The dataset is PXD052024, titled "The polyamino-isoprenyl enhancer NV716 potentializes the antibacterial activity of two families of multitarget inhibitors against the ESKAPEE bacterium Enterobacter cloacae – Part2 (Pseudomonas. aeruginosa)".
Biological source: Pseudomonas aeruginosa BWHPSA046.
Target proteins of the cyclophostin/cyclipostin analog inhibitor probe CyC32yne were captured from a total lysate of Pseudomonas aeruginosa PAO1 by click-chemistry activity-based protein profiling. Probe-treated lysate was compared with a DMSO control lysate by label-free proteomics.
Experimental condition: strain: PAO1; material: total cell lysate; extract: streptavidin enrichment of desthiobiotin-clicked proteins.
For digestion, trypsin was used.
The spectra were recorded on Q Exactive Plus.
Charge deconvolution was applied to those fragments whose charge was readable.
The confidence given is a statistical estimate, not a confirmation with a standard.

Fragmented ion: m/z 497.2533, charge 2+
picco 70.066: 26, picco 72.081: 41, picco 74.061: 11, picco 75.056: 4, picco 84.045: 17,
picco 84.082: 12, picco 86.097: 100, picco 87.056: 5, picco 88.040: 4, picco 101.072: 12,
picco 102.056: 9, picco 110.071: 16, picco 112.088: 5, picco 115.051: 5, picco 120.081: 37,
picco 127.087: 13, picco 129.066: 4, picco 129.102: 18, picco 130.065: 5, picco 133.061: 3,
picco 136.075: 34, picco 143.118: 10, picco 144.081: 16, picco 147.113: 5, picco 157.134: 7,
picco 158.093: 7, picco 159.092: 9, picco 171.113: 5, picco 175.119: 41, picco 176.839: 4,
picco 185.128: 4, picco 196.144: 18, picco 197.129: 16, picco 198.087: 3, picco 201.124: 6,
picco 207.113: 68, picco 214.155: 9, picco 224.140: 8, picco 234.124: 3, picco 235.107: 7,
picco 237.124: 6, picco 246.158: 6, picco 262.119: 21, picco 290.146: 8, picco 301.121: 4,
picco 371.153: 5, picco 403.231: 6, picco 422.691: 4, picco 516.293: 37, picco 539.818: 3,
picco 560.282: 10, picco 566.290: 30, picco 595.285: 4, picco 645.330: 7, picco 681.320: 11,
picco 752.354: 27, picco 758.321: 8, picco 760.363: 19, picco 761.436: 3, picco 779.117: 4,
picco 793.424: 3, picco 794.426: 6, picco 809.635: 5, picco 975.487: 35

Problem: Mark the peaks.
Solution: y1 175.119, y2 290.146, y3 403.231, y4 566.290, y5 681.320, y6 752.354, y1-17 158.093, b2-18 224.140, a1 101.072, a2 214.155, Q-17 immonium 84.045, L/I immonium 86.097, D immonium 88.040, R-17 immonium 112.088, Y immonium 136.075

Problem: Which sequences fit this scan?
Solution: QLADYLDR, 0.99

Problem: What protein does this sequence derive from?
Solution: Biotin protein ligase C-terminal domain-containing protein (DT376_20795, A0A367M6G1), residues 49 to 56 (not unique: other genes encoding it, 1).

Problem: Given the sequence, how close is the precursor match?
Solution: The computed m/z is 497.2536; the error is therefore -0.7 ppm.

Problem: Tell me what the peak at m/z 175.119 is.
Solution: The m/z 175.119 peak is y1, meaning the last residue (R), charge 1+.

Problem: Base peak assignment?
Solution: The signal at m/z 86.097 is annotated L/I immonium: the immonium ion of leucine or isoleucine.